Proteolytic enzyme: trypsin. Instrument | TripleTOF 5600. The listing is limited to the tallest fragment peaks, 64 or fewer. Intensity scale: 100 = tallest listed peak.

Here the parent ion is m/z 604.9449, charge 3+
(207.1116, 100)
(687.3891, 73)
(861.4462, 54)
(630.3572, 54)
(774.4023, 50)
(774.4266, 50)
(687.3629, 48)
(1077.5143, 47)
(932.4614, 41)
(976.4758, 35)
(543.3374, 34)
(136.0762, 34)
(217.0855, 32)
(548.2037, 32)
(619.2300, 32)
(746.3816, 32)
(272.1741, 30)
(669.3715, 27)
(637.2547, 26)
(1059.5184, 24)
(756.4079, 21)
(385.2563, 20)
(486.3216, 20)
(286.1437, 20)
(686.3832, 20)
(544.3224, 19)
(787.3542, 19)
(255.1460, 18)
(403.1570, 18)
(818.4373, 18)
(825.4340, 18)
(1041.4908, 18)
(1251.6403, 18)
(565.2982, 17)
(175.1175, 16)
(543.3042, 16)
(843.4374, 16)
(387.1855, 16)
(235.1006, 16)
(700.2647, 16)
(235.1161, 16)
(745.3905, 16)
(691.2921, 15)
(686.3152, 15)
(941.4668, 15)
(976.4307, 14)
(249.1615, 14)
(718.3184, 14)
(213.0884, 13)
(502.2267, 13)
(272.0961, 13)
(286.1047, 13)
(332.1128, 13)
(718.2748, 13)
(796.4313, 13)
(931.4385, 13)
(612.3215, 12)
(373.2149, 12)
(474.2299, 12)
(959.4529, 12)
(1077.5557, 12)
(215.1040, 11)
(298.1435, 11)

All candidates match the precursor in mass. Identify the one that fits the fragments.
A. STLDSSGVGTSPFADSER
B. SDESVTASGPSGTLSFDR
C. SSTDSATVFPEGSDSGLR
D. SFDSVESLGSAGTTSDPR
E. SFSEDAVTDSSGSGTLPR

E, peptide SFSEDAVTDSSGSGTLPR. A count of matched b and y ions gives 1 for A, 2 for B, 1 for C, 3 for D and 10 for E.

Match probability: 0.99
Labelled peaks: [(207.11, "a2"), (687.39, "y7"), (861.45, "y9"), (630.36, "y6"), (774.40, "y8"), (1077.51, "y11"), (976.48, "y10"), (548.20, "b5-H2O"), (619.23, "b6-H2O"), (272.17, "y2"), (669.37, "y7-H2O"), (637.25, "b6"), (1059.52, "y11-H2O"), (756.41, "y8-H2O"), (385.26, "y3"), (255.15, "y2-NH3"), (175.12, "y1"), (843.44, "y9-H2O"), (387.19, "int DAVT"), (718.32, "b7-H2O"), (959.45, "y10-NH3")]